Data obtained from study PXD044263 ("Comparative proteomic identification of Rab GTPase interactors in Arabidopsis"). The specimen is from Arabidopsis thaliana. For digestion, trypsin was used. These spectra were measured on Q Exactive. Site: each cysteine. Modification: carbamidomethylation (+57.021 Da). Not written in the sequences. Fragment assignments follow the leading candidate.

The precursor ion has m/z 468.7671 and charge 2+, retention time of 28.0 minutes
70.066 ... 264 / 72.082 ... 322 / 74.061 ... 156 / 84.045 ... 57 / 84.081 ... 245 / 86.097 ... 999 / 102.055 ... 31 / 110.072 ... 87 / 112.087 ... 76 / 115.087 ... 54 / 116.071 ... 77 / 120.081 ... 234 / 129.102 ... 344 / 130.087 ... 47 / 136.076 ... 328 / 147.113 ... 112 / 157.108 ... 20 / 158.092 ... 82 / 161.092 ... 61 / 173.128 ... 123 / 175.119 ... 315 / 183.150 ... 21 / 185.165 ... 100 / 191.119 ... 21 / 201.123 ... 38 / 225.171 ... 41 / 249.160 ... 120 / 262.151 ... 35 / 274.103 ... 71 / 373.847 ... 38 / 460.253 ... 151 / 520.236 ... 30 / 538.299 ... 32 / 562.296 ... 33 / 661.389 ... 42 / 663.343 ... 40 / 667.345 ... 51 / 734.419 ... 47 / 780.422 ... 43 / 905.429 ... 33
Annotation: 86.097 = imm L/I; 136.076 = imm Y; 72.082 = imm V; 175.119 = y1; 74.061 = imm T; 460.253 = prec-NH3²⁺; 173.128 = internal TV-CO; 158.092 = y1-NH3; 112.087 = imm R-NH3; 84.045 = imm E-H2O; 667.345 = y5; 780.422 = y6; 663.343 = b5; 201.123 = internal TV; 562.296 = b4; 538.299 = y4; 102.055 = imm E; 157.108 = y1-H2O
Sequence: RIEYTVR
P(correct): 99%
PTMs: none; Elemental formula: C41H69N13O12; Calculated monoisotopic mass: 935.5189 Da; Mass error: +0.8 ppm; Intensity explained: 58%; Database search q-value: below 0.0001; Residues the ladder does not order: none